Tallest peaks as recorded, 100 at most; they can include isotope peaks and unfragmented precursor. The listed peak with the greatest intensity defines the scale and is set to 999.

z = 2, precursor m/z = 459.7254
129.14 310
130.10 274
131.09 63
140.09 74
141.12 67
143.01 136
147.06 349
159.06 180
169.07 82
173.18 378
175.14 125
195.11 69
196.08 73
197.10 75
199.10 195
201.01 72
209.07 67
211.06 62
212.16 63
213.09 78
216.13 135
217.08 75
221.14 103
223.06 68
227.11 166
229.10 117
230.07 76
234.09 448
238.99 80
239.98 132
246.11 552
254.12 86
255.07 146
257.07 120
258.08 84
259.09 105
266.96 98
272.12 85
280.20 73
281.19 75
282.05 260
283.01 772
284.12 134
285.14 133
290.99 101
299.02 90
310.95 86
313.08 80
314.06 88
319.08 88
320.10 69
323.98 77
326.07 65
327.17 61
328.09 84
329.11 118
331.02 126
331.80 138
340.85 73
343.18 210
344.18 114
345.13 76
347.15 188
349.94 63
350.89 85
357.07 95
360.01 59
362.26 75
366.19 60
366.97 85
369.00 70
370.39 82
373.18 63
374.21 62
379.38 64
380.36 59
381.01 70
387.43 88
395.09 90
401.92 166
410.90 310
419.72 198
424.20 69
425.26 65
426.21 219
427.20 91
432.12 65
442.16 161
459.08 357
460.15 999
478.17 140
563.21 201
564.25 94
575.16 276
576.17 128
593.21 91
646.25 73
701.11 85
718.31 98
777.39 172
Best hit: ASVHT[Phospho]PVK (moderate); alternatively AS[Phospho]VHTPVK (very low)
Protein: Arf-GAP with coiled-coil, ANK repeat and PH domain-containing protein 2 (Acap2, Q6ZQK5); Species: Mus musculus; Precursor neutral mass: 917.436 Da
Fragment annotation (top candidate):
246.11	y2
147.06	y1
410.90	prec-H3PO4^2+
129.14	y1-H2O
575.16	b6-H3PO4
282.05	y5-H3PO4^2+
426.21	y4-H3PO4
343.18	y3
563.21	y5-H3PO4
159.06	b2
478.17	b5-H3PO4
564.25	y5-H3PO4 isotope
395.09	b4

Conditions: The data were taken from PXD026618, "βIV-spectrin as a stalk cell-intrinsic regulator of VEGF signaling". Source organism: Mus musculus. Sample conditions: material: endothelial cells; extract: phosphopeptide enrichment, Fe-NTA. The peptides were measured on Orbitrap Fusion Lumos. Expect fragment mass errors of up to 0.5 m/z.